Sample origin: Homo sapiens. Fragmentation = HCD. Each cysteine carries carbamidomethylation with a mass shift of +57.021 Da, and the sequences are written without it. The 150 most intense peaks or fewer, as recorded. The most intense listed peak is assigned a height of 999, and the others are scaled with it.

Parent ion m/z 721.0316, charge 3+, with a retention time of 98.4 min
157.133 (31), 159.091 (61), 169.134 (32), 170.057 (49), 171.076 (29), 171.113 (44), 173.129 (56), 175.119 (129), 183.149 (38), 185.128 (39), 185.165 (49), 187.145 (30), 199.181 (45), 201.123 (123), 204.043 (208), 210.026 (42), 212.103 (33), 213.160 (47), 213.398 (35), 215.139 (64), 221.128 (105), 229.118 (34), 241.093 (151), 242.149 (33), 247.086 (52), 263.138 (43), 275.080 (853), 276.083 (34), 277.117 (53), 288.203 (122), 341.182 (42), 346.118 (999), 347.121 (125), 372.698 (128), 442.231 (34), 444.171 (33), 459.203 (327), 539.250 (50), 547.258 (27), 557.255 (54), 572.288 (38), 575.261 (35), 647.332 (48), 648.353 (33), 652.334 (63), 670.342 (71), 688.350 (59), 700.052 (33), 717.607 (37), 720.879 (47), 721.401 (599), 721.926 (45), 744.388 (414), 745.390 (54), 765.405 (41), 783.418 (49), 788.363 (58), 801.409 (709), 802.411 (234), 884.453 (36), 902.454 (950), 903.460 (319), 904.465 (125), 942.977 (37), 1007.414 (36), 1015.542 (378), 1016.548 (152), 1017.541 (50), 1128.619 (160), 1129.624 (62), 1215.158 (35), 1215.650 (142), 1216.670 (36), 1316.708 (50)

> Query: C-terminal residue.
Arginine, i.e. R.

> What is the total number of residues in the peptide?
Number of residues: 20.

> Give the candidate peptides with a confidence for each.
{"[+43.0058]-CAAILDTGTSLITGPTEEIR": "99%"}

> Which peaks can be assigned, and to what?
int(AI-28) = 157.133, int(SL-28) = 173.129, y1 = 175.119, int(AI) = 185.128, int(IT-28) = 187.145, int(SL) = 201.123, b1 = 204.043, int(IT) = 215.139, int(LD) = 229.118, a2 = 247.086, b2 = 275.080, b2 13C = 276.083, y2 = 288.203, b3 = 346.118, b3 13C = 347.121, y6^2 = 372.698, b4 = 459.203, b5 = 572.288, y5 = 647.332, y6 = 744.388, y6 13C = 745.390, b7 = 788.363, y7 = 801.409, y7 13C = 802.411, y8-18 = 884.453, y8 = 902.454, y8 13C = 903.460, y8 13C2 = 904.465, y9 = 1015.542, y9 13C = 1016.548, y10 = 1128.619, y10 13C = 1129.624, y11 = 1215.650, y12 = 1316.708

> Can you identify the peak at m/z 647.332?
At m/z 647.332: y5, corresponding to the last 5 residues (TEEIR), charge 1+.

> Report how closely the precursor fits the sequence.
From the calculated m/z, 721.0317, an error of -0.1 ppm follows.

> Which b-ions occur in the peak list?
b1, b2, b3, b4, b5 and b7.